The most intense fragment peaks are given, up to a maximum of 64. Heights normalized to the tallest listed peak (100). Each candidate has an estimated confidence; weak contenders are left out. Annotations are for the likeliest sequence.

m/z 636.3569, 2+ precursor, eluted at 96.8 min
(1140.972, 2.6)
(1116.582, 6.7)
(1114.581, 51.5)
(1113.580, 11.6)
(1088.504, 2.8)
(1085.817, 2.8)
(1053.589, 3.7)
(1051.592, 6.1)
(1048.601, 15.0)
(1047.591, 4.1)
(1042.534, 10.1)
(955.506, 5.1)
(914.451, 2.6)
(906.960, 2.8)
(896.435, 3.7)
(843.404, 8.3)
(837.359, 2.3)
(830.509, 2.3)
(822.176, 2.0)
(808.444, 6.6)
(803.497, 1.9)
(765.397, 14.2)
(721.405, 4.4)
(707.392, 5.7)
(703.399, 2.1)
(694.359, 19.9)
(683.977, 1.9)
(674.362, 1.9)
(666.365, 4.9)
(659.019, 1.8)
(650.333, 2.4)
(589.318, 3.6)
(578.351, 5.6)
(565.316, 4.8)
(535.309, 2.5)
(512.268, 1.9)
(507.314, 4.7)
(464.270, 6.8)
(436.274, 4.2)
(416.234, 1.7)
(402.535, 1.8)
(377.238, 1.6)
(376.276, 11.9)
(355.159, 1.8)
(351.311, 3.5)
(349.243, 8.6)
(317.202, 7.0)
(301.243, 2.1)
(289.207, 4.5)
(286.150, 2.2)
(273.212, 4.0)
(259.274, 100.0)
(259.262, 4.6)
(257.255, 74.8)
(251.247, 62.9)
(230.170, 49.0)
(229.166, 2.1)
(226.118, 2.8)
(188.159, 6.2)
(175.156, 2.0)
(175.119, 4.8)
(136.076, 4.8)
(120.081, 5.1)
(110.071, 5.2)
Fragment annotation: 376.276 (y1 +K(+229.16)) | 507.314 (y2 +M) | 578.351 (y3 +A) | 707.392 (y4 +E) | 808.444 (y5 +T) | 955.506 (y6 +F) | 317.202 (b1 +(+229.16)-S) | 464.270 (b2 +F) | 565.316 (b3 +T) | 694.359 (b4 +E) | 765.397 (b5 +A) | 896.435 (b6 +M) | 289.207 (a1) | 436.274 (a2) | 666.365 (a4) | 120.081 (imm. F) | 230.170 (intact tag)
Proposed peptide: (+229.16)-SFTEAMK(+229.16) (confidence 99%)
Mods: a TMT 6/10/11-plex tag on the N-terminus and a TMT 6/10/11-plex tag on K7
Molecular formula: C51[13C]8H96N10[15N]2O16S
Precursor error: -0.4 ppm
Share of listed intensity explained: 26%
Observed mass: 1270.699 Da

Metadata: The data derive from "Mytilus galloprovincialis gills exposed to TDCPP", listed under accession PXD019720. The sample was taken from Mytilus galloprovincialis. Conditions of this sample: run type: fraction series; material: gills; mixed conditions: control, solvent control (acetone) and TDCPP 10 µg/L at 7 and 28 days; extract: high pH reversed-phase peptide fraction; fraction: fraction 6. Proteins were subjected to digestion with trypsin. Acquisition was done on LTQ Orbitrap Elite.